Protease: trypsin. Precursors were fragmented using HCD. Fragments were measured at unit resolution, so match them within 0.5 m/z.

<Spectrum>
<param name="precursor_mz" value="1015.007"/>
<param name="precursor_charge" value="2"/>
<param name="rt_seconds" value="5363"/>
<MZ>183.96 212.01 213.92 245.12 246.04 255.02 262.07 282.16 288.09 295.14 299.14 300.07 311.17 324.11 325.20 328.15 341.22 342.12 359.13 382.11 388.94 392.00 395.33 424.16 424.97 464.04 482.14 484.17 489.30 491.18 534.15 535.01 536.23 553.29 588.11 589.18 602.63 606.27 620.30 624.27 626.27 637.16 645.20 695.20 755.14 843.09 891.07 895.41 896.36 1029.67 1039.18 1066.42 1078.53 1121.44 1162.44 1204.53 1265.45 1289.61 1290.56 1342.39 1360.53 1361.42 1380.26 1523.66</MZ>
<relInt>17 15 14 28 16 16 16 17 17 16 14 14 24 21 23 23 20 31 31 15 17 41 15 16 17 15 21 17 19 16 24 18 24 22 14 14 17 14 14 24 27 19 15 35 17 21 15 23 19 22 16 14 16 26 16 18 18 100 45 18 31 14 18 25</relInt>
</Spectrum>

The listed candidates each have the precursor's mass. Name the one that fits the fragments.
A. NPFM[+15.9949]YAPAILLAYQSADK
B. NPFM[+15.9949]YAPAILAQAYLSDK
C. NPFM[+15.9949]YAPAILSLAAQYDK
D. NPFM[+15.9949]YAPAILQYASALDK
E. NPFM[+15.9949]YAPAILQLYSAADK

It is C, NPFM[+15.9949]YAPAILSLAAQYDK.

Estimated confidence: 99%
Fragment ions: 1289.61 y12 | 1290.56 y12 iso1 | 695.20 y6 | 342.12 b3-NH3 | 1360.53 y13 | 359.13 b3 | 245.12 y2-NH3 | 1121.44 y10 | 1523.66 y14 | 624.27 y5 | 536.23 y4-NH3 | 895.41 y8 | 553.29 y4 | 341.22 b3-H2O | 1204.53 b11-NH3 | 424.97 y3 | 183.96 a2 | 262.07 y2 | 645.20 y12^2+ | 212.01 b2 | 1361.42 y13 iso1 | 606.27 y5-H2O